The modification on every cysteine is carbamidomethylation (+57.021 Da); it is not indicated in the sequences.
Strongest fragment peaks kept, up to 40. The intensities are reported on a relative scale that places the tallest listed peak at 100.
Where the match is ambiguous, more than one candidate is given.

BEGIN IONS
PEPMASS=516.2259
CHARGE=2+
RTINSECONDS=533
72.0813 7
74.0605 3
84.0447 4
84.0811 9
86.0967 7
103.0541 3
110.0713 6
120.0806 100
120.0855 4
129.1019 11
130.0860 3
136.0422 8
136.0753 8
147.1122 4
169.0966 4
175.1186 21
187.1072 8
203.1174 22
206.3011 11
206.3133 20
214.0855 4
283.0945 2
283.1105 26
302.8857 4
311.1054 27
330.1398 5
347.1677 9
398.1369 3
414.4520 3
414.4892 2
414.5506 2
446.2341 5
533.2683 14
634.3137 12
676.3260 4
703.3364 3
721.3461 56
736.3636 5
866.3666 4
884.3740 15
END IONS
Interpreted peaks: 175.1186 is y1 +R, 347.1677 is y3 +GD, 446.2341 is y4 +V, 533.2683 is y5 +S, 634.3137 is y6 +T, 721.3461 is y7 +S, 884.3740 is y8 +M[Dioxidation], 311.1054 is b2 +FM[Dioxidation], 398.1369 is b3 +S, 330.1398 is y3-NH3, 703.3364 is y7-H2O, 866.3666 is y8-H2O, 283.1105 is a2, 169.0966 is internal SV-H2O, 187.1072 is internal SV, 72.0813 is imm V, 74.0605 is imm T, 120.0806 is imm F
Sequences that fit:
1. FM[Dioxidation]STSVGDR	strong
PTMs: dioxidation on M2 | Molecular formula: C41H66N12O17S | Monoisotopic mass: 1030.4390 Da | Precursor mass error: -1.7 ppm | Explained intensity: 69% | Bond coverage: 7 of 8 | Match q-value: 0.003 | Measured neutral mass: 1030.437 Da

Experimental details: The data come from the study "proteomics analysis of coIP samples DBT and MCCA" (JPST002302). In terms of species, the sample is from Mus musculus. Conditions of this sample: genotype: wild type; treatment: IgG control pull-down. Proteolysis was carried out with trypsin. Instrument: Q Exactive (fragmentation by HCD).